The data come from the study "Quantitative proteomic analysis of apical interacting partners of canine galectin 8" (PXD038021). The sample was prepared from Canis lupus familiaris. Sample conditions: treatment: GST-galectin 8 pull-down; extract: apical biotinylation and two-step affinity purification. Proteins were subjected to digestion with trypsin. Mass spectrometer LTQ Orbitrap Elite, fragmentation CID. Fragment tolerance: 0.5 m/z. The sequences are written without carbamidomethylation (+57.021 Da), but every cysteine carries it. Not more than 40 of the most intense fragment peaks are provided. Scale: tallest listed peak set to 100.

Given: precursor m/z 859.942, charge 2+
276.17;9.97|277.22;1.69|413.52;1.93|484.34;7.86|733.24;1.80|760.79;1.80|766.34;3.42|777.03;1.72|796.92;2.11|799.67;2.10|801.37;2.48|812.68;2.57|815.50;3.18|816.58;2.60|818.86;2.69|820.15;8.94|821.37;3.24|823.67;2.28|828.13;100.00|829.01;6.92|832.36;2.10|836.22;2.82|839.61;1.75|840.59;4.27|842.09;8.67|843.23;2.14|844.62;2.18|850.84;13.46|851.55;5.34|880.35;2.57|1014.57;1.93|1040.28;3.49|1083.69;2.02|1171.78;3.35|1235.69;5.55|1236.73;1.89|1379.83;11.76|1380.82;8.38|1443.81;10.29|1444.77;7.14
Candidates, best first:
#1 IRVDILENEVM[+15.9949]DTR (confidence 0.90)
Monoisotopic mass: 1717.8669 Da; Backbone bonds with an ion: 4 of 13; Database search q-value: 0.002; Residues whose order the peaks leave open: I1-D4, I5-E7, E9-D12, T13-R14
Peak annotations:
- 276.17: y2
- 484.34: b4
- 766.34: y6
- 839.61: b7
- 850.84: p-H2O(2+)
- 880.35: y7
- 1235.69: y10
- 1236.73: y10+i
- 1443.81: b12
- 1444.77: b12+i